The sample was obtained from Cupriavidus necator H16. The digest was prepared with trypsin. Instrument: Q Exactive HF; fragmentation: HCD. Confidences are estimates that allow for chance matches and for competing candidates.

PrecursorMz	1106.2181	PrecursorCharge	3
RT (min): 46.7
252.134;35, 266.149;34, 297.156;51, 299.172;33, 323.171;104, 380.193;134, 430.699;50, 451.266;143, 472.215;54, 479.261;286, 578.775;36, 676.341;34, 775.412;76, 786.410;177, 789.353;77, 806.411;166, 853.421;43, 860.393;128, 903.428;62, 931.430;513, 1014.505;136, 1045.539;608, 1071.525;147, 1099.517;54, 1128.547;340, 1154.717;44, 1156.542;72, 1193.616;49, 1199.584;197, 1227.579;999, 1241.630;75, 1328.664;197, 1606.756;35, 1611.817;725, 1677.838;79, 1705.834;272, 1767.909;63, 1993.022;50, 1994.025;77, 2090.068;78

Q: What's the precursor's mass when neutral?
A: The neutral mass is 3315.632 Da, from (m/z − 1.00728) × 3.

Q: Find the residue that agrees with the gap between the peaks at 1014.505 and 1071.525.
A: The observed gap, 57.020, agrees with the residue mass of glycine (G), 57.021.

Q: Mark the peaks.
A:
| m/z | ion |
|---|---|
| 266.149 | y5++ |
| 786.410 | y8 +PTG |
| 1014.505 | y10 +PM |
| 1071.525 | y11 +G |
| 1128.547 | y12 +G |
| 1241.630 | y13 +L |
| 1328.664 | y14 +S |
| 1611.817 | y17 +PSV |
| 806.411 | y17++ |
| 1767.909 | y19 +GV |
| 1993.022 | y22 +PGA |
| 2090.068 | y23 +P |
| 1045.539 | y23++ |
| 1193.616 | y27++ |
| 472.215 | b4 |
| 789.353 | b7 +SMV |
| 860.393 | b8 +A |
| 430.699 | b8++ |
| 931.430 | b9 +A |
| 1099.517 | b11 +PA |
| 1156.542 | b12 +G |
| 578.775 | b12++ |
| 1227.579 | b13 +A |
| 1606.756 | b18 |
| 1705.834 | b19 +V |
| 853.421 | b19++ |
| 1199.584 | a13 |
| 1677.838 | a19 |
| 252.134 | internal PPG |
| 297.156 | internal APAG |
| 323.171 | internal GAPP |
| 380.193 | internal PPGAG |
| 479.261 | internal PPGAGV |
| 1994.025 | y22 isotope |

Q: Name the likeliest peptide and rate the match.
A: RAEDSMVAAPAGAPPGAGVPSVSLGGPMPTGGVAER
P(correct): 0.99